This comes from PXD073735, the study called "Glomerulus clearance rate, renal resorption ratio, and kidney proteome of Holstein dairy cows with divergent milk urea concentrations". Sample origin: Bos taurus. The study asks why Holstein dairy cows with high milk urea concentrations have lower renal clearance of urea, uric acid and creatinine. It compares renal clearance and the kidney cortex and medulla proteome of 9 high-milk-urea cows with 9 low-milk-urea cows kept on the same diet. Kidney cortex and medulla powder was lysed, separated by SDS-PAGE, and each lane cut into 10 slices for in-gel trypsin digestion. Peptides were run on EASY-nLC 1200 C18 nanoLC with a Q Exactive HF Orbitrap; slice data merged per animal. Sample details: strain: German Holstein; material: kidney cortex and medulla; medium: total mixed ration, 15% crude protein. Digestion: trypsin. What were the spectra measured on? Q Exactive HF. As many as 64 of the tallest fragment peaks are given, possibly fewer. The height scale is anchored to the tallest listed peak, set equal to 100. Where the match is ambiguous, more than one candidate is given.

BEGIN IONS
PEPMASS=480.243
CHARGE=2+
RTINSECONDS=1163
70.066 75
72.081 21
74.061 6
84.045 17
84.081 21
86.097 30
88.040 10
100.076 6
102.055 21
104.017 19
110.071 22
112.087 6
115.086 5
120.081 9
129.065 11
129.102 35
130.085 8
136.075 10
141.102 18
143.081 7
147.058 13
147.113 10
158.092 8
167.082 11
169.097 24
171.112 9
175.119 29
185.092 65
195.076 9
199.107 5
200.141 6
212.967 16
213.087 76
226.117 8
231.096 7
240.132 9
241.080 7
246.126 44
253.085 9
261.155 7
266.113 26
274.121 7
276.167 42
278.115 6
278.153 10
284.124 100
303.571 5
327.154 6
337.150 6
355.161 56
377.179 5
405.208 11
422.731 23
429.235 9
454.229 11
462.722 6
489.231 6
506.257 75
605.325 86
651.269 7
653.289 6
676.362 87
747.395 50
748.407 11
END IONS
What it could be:
1. DPAAVTETR	0.99
Modified residues: none
Formula: C39H66N12O16
Explained intensity: 72%
Bond coverage: 8 of 8
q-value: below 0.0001
Taxon: Bos taurus
Observed mass: 958.471 Da
Residues whose order the peaks leave open: none
Identified fragments: {"y1": 175.119, "y2": 276.167, "y3": 405.208, "y4": 506.257, "y5": 605.325, "y6": 676.362, "y7": 747.395, "y8^2": 422.731, "b2": 213.087, "b3": 284.124, "b4": 355.161, "b5": 454.229, "y1-NH3": 158.092, "y4-NH3": 489.231, "b2-H2O": 195.076, "b3-H2O": 266.113, "b4-H2O": 337.150, "a1": 88.040, "a2": 185.092, "int. AA-CO": 115.086, "int. PA-CO": 141.102, "int. AA": 143.081, "int. PA": 169.097, "int. AV": 171.112, "int. TE": 231.096, "int. PAA": 240.132, "imm. P": 70.066, "imm. V": 72.081, "imm. T": 74.061, "imm. E-H2O": 84.045, "imm. E": 102.055, "imm. R-NH3": 112.087}